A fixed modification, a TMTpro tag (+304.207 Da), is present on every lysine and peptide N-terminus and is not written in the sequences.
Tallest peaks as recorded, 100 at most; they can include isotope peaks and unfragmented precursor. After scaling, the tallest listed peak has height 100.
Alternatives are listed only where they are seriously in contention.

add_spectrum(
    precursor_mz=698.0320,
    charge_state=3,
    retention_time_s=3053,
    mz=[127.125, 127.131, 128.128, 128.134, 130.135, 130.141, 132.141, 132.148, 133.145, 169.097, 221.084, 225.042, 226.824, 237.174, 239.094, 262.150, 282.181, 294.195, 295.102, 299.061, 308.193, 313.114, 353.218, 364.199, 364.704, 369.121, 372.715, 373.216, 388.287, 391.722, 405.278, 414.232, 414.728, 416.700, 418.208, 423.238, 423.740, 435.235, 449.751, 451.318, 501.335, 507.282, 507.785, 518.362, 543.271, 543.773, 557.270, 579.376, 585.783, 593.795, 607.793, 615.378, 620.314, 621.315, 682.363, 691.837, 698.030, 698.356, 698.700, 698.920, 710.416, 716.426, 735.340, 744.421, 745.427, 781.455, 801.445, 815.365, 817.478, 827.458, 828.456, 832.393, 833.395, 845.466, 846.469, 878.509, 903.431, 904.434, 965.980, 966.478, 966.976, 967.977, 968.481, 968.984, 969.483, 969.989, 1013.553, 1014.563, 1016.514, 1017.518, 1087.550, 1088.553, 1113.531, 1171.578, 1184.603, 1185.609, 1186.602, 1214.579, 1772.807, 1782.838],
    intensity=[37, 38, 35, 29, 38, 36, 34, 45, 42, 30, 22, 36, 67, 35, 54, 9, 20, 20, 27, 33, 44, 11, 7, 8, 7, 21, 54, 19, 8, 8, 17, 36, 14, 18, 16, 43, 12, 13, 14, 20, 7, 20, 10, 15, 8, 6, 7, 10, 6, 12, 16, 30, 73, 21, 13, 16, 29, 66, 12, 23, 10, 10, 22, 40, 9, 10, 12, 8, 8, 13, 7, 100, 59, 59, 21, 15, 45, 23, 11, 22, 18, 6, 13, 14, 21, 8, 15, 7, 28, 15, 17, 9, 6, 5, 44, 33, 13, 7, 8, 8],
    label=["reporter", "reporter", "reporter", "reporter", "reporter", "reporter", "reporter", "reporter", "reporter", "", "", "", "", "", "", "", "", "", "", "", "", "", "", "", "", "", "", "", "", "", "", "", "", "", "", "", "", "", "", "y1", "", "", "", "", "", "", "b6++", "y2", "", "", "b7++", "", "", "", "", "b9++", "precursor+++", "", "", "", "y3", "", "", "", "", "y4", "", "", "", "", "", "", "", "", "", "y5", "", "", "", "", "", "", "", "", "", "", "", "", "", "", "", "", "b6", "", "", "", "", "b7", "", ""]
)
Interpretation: DRYENMTPAMQK
Assignment confidence: 90%
Mods: only the fixed ones
Molecular formula: C77[13C]14H148N20[15N]4O27S2
Matched intensity: 21%
Backbone bonds with an ion: 6 of 11
Protein's organism: Bdellovibrio bacteriovorus
Stretches of unproven order: D1-M6

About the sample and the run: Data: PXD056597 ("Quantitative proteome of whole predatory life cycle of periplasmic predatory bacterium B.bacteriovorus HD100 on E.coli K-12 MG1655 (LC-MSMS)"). Taxonomy: Bdellovibrio bacteriovorus HD100. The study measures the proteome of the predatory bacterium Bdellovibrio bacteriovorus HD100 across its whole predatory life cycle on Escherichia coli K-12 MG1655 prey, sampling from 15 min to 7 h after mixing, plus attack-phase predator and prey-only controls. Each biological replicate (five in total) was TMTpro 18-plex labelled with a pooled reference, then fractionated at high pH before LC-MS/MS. Experimental condition: strain: HD100 and K-12 MG1655; material: cell pellet; genotype: wild type; medium: Ca/HEPES buffer. Proteins were cut into peptides with trypsin. These spectra were measured on Orbitrap Fusion Lumos.